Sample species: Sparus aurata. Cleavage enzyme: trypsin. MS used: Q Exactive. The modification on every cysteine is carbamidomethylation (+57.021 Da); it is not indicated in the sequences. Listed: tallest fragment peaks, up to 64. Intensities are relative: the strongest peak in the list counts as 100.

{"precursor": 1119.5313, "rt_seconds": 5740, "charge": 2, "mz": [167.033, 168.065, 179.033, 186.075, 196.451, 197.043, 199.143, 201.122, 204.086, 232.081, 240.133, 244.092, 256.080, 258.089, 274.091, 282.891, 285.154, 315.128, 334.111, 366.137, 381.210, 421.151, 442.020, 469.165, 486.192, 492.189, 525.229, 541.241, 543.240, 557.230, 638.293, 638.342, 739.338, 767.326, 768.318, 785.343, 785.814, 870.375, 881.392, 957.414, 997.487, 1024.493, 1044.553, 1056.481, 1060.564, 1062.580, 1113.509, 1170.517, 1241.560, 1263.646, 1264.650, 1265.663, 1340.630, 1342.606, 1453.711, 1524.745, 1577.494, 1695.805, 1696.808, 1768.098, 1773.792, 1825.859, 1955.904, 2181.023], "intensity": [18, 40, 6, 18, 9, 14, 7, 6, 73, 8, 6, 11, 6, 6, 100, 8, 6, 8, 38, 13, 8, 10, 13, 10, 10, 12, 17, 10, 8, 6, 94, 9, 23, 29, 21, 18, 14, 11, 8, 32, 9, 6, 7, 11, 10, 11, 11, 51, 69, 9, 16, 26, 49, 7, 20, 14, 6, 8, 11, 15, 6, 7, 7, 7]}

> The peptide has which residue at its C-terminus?
Residue: lysine (K).

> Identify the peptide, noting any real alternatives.
1. EVANEGNALVAGGVSMTPCYAK: 0.99

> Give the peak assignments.
381.210 -> y3 +YAK | 541.241 -> y4 +C | 638.293 -> y5 +P | 739.338 -> y6 +T | 870.375 -> y7 +M | 957.414 -> y8 +S | 1056.481 -> y9 +V | 1113.509 -> y10 +G | 1170.517 -> y11 +G | 1241.560 -> y12 +A | 1340.630 -> y13 +V | 1453.711 -> y14 +L | 1524.745 -> y15 +A | 1695.805 -> y17 +GN | 543.240 -> b5 | 785.343 -> b8 +GNA | 997.487 -> b10 +LV | 525.229 -> b5-H2O | 767.326 -> b8-H2O | 768.318 -> b8-NH3 | 881.392 -> b9-NH3 | 1263.646 -> b14-H2O | 201.122 -> a2 | 244.092 -> internal NE | 258.089 -> internal PC | 285.154 -> internal VAN | 315.128 -> internal ANE | 421.151 -> internal PCY | 492.189 -> internal PCYA | 1696.808 -> y17 iso1

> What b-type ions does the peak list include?
b5, b8 and b10.

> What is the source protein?
Betaine homocysteine methyltransferase isoform 4 (V9HZ12), residues 101 to 122 (shared; other genes: 1).

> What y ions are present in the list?
y3, y4, y5, y6, y7, y8, y9, y10, y11, y12, y13, y14, y15 and y17.